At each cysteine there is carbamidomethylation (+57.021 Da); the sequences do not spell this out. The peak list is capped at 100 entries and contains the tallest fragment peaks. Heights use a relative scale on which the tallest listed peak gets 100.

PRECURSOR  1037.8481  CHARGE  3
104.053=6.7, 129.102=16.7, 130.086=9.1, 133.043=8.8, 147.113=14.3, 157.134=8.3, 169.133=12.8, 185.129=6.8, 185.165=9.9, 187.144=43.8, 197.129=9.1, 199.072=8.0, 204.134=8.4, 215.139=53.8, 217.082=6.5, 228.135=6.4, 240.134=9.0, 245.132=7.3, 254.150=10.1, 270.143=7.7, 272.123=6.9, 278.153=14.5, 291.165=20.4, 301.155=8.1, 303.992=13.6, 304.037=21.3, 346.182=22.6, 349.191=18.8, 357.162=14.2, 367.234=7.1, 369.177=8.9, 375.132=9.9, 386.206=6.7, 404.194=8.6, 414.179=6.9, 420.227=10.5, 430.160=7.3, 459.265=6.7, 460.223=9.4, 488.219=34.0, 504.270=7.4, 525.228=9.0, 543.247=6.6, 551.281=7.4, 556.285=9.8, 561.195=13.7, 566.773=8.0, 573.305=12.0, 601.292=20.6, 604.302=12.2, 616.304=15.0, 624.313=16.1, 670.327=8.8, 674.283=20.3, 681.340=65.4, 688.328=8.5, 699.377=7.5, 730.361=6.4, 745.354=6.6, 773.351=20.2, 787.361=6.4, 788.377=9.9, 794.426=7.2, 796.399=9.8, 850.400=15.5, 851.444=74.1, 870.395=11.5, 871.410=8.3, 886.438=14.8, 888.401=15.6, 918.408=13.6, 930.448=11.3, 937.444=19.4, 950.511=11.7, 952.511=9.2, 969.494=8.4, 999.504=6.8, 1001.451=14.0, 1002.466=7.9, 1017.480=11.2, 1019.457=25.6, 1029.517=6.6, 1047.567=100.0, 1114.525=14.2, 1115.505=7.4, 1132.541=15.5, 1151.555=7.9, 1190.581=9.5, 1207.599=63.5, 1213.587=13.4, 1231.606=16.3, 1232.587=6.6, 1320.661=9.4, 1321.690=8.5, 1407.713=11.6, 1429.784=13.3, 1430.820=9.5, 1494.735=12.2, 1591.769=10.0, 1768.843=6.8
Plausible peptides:
#1 TIMLN(deam)GADAMLVIGSESSICPVGIGGFAAMK (prob. 60%)
Fragment annotation:
- y1, 147.113
- y2, 278.153
- y3, 349.191
- y4, 420.227
- y6, 624.313
- y7, 681.340
- y8, 794.426
- y9, 851.444
- y10, 950.511
- y11, 1047.567
- y12, 1207.599
- y12^2, 604.302
- y14, 1407.713
- y15, 1494.735
- b2, 215.139
- b3, 346.182
- b4, 459.265
- b10, 1019.457
- b11, 1132.541
- b12, 1231.606
- y1-H2O, 129.102
- y1-NH3, 130.086
- y12-NH3, 1190.581
- y25-NH3^2, 1232.587
- b2-H2O, 197.129
- b5-H2O, 556.285
- b9-H2O, 870.395
- b10-H2O, 1001.451
- b11-H2O, 1114.525
- b11-NH3, 1115.505
- b12-H2O, 1213.587
- a2, 187.144
- int. SE-H2O, 199.072
- int. SE, 217.082
- int. GIG, 228.135
- int. IM, 245.132
- int. PVG, 254.150
- int. CPV, 357.162
- int. PVGI, 367.234
- int. CPVG, 414.179
- imm(M), 104.053
- imm(C(cam)), 133.043

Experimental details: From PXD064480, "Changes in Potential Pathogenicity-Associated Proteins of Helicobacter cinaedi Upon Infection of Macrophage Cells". Source organism: Helicobacter cinaedi CCUG 18818 = ATCC BAA-847. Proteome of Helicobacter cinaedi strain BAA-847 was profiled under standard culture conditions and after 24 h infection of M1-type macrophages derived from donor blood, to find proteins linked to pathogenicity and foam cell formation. Sample details: strain: ATCC BAA-847. Digestion enzyme: trypsin. Instrument | Q Exactive HF.